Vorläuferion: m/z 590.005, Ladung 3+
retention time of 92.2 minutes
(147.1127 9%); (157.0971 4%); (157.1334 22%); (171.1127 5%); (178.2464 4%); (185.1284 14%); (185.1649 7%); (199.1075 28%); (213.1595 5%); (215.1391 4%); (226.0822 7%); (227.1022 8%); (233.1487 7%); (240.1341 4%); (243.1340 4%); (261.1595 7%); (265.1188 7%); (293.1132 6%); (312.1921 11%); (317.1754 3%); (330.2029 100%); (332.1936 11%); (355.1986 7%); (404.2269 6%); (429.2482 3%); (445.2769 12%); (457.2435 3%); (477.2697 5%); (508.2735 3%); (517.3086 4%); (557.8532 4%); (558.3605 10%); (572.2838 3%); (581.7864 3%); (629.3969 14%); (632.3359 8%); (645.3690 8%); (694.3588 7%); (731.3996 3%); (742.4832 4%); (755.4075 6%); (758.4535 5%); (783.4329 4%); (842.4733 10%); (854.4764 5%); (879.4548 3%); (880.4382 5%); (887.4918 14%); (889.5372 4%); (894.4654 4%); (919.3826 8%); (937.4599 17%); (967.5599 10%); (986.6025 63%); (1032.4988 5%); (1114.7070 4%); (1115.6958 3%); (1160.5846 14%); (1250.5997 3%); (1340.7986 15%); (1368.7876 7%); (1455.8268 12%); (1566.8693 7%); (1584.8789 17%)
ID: ALENPEKPFLAILGGAK, 99%
Molecular formula: C82H134N20O23; Theoretical neutral mass: 1766.9931 Da; Matched intensity: 32%; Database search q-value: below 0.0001; Stretches of unproven order: A1-L2, E3-N4, P5-E6, G14-A16
Fragment annotation:
| m/z | ion |
|---|---|
| 147.11 | y1+ |
| 332.19 | y4+ |
| 445.28 | y5+ |
| 558.36 | y6+ |
| 629.40 | y7+ |
| 742.48 | y8+ |
| 986.60 | y10+ |
| 1114.71 | y11+ |
| 557.85 | y11++ |
| 1340.80 | y13+ |
| 185.13 | b2+ |
| 879.45 | b8+ |
| 783.43 | y15-H2O++ |
| 157.13 | a2+ |
| 355.20 | internal PEK |
| 429.25 | internal PFLA |
Likely co-fragmented peptide: YEELQITAGR (2+, m/z 590.30): b2+ 293.11, y4+ 404.23, y5+ 517.31, y6+ 645.37, y7+ 758.45, y8+ 887.49

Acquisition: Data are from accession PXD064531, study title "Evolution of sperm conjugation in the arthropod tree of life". Recorded for this sample: organism: Cuerna striata; material: spermatostyles (pooled from several males); extract: SDS-PAGE gel slice, in-gel tryptic digest; fraction: gel slice 4. Enzymatic digestion was performed using trypsin. The mass spectrometer used for acquisition was Orbitrap Fusion Lumos.